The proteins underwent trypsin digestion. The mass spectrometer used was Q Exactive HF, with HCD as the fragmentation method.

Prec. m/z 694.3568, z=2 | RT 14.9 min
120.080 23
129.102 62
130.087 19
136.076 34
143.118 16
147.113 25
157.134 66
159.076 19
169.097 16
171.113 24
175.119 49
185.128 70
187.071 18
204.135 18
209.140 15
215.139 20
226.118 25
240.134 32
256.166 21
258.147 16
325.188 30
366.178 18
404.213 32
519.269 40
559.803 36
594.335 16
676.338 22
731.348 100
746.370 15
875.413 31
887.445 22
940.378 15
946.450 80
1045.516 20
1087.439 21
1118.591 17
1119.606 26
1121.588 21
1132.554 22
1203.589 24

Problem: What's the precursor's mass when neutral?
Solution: 1386.699 Da = 2 × (m/z − 1.00728).

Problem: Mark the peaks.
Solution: {"147.113": "y1", "204.135": "y2", "404.213": "y4", "746.370": "y7", "875.413": "y8", "946.450": "y9", "1045.516": "y10", "1132.554": "y11", "1203.589": "y12", "185.128": "b2", "256.166": "b3", "129.102": "y1-H2O", "130.087": "y1-NH3", "325.188": "b4-H2O", "157.134": "a2", "240.134": "int(ASV-H2O)", "258.147": "int(ASV)"}

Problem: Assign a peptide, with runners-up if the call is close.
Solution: ALASVAEQDVAEGK
Reliability: very high, 99%

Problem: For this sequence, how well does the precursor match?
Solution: Calc. m/z 694.3568, error 0.0 ppm.

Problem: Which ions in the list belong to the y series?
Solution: y1, y2, y4, y7, y8, y9, y10, y11 and y12.

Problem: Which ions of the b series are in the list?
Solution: b2 and b3.